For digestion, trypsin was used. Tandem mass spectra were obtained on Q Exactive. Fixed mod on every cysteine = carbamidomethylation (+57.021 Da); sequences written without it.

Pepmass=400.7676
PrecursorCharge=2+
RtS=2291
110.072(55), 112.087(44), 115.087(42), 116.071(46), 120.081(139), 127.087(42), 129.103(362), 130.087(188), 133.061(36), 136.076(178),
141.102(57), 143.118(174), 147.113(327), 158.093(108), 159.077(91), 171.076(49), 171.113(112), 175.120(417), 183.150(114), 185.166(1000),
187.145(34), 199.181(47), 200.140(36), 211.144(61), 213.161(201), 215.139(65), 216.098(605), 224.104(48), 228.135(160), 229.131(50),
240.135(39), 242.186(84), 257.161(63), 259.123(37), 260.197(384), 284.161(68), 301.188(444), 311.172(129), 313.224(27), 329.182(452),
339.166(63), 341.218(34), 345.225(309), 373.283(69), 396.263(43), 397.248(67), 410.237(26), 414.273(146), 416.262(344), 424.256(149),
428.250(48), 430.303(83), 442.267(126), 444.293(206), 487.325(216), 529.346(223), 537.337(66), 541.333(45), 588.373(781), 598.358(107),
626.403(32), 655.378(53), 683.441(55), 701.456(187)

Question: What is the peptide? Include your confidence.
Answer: VLTGGLLK
Reliability: 0.99

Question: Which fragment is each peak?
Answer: y1 = 147.113, y2 = 260.197, y3 = 373.283, y4 = 430.303, y5 = 487.325, y6 = 588.373, y7 = 701.456, b2 = 213.161, b5 = 428.250, b6 = 541.333, y1-18 = 129.103, y1-17 = 130.087, y2-18 = 242.186, y7-18 = 683.441, b5-18 = 410.237, a2 = 185.166, internal TGG = 216.098, internal GGL = 228.135, internal LTGG = 329.182, internal GGLL = 341.218